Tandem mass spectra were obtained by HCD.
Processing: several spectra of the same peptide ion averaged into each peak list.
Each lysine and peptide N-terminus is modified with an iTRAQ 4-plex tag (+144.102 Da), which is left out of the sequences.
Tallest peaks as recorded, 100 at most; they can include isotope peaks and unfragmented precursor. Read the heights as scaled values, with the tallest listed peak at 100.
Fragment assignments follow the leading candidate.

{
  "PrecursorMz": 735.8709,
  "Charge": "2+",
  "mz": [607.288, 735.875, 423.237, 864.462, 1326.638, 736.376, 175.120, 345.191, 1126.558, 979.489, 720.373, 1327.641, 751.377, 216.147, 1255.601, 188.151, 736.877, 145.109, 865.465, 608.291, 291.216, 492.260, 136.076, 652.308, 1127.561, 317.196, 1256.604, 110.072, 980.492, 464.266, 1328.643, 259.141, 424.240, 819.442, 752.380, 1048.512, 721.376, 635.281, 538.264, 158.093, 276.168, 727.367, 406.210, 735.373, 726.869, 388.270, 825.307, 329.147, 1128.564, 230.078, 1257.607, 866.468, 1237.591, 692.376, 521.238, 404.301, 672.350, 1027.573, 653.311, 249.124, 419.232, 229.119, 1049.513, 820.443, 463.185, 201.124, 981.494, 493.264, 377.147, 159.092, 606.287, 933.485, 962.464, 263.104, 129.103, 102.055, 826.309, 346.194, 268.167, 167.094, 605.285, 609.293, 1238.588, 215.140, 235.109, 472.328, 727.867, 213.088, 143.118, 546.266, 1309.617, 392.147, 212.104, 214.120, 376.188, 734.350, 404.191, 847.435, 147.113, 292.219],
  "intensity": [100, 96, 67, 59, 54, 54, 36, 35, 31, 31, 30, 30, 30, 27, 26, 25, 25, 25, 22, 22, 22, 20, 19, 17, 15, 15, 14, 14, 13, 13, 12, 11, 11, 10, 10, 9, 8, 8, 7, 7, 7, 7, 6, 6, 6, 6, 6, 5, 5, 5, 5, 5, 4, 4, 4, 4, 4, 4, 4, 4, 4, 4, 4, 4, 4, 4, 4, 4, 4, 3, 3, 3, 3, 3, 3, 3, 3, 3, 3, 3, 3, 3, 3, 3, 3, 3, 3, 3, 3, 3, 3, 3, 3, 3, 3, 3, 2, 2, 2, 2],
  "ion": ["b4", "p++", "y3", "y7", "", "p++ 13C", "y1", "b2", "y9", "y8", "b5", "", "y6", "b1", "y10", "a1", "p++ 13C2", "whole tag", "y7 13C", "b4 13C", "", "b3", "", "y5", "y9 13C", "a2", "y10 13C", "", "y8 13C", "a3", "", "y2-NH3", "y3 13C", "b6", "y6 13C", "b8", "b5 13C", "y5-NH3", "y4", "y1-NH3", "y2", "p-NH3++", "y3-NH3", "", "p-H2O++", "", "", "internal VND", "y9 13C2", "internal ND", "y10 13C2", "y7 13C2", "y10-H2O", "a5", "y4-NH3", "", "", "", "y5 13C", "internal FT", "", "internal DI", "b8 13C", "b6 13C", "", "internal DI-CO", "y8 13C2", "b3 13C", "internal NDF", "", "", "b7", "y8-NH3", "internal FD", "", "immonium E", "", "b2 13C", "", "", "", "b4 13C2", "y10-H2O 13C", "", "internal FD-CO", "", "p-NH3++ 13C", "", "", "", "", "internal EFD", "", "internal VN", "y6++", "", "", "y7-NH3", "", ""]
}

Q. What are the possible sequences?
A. AEFDIVNDFTR
Est. probability: 99%